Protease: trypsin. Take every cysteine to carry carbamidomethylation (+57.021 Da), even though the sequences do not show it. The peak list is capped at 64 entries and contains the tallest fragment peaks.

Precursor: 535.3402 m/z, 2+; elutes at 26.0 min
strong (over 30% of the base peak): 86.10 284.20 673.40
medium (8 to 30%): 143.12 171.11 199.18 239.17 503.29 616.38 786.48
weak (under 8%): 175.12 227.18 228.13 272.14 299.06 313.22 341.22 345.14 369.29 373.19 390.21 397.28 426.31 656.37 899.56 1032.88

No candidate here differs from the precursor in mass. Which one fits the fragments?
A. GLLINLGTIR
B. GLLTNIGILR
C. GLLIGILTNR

C = GLLIGILTNR. Matched b and y ions: 7 for A, 5 for B and 10 for C.

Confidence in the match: 99%
Annotation: 175.12 -> y1 | 390.21 -> y3 | 503.29 -> y4 | 616.38 -> y5 | 673.40 -> y6 | 786.48 -> y7 | 899.56 -> y8 | 171.11 -> b2 | 284.20 -> b3 | 397.28 -> b4 | 272.14 -> y2-17 | 373.19 -> y3-17 | 656.37 -> y6-17 | 143.12 -> a2 | 369.29 -> a4 | 199.18 -> int LL-28 | 227.18 -> int LL | 86.10 -> immonium L/I